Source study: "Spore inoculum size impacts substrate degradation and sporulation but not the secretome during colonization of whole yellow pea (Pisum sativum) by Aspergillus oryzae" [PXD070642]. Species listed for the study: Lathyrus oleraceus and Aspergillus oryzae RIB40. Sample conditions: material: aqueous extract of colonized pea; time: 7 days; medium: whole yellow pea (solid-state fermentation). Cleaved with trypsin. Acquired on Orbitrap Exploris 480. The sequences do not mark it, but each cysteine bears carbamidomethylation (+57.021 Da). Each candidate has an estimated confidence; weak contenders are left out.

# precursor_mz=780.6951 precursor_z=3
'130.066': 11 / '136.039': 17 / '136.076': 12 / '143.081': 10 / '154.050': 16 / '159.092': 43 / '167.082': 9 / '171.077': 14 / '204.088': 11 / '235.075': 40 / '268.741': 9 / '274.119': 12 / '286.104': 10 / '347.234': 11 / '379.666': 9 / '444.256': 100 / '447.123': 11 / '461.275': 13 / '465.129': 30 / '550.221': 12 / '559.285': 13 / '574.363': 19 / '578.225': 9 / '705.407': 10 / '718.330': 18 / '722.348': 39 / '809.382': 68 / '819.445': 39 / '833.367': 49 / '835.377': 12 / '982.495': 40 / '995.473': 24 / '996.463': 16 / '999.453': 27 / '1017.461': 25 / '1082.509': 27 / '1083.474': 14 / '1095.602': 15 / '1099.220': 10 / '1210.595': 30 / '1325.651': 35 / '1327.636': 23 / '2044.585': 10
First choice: PGATEYVDPSIGASWSYDPATR
Reliability: 90%
Mods: none
Elemental formula: C104H150N26O36
Monoisotopic mass: 2339.0706 Da
Mass error: -3.0 ppm
Explained intensity: 49%
Backbone bonds with an ion: 9 of 21
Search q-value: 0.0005
Organism: Aspergillus oryzae
Residues whose order the peaks leave open: P1-V7, P9-S10, I11-A13, P19-R22
What each peak is:
444.256	y4
809.382	y7
833.367	b8
159.092	imm. W
722.348	y6
1082.509	y9
999.453	b10-H2O
1017.461	b10
995.473	y8
1327.636	b14-H2O
718.330	b7
559.285	y5
136.076	imm. Y
274.119	internal SW